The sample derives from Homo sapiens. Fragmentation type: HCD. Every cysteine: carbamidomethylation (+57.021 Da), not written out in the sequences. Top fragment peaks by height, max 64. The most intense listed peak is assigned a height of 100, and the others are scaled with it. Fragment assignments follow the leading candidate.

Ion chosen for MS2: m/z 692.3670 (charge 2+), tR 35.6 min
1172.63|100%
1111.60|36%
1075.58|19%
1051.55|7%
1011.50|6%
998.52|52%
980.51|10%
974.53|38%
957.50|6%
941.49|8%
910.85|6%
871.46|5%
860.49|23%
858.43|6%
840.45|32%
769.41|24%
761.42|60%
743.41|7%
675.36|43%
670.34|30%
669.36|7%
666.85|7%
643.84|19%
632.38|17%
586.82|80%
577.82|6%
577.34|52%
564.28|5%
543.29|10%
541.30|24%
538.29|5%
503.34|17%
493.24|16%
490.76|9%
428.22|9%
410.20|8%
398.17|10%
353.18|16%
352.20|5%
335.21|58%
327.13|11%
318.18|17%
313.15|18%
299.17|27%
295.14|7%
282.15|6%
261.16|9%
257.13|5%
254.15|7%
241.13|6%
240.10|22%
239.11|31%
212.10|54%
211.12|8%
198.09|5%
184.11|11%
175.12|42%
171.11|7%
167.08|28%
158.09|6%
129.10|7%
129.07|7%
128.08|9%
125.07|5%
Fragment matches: [(175.12, "y1 +R"), (503.34, "y4 +SLK"), (632.38, "y5 +E"), (761.42, "y6 +E"), (860.49, "y7 +V"), (974.53, "y8 +N"), (1075.58, "y9 +T"), (538.29, "y9^2"), (1172.63, "y10 +P"), (586.82, "y10^2"), (643.84, "y11^2 +N"), (212.10, "b2 +PN"), (410.20, "b4 +PT"), (158.09, "y1-NH3"), (743.41, "y6-H2O"), (957.50, "y8-NH3"), (577.82, "y10-H2O^2"), (184.11, "a2"), (295.14, "NPT-H2O internal"), (313.15, "NPT internal")]
Likeliest peptide: PNPTNVEESLKR (very high, 99%)
Formula: C58H98N18O21
Precursor error: +2.9 ppm
Intensity explained: 43%
Protein: Tropomodulin-3 (TMOD3, Q9NYL9)
Position in protein: 181-192
Protein's organism: Homo sapiens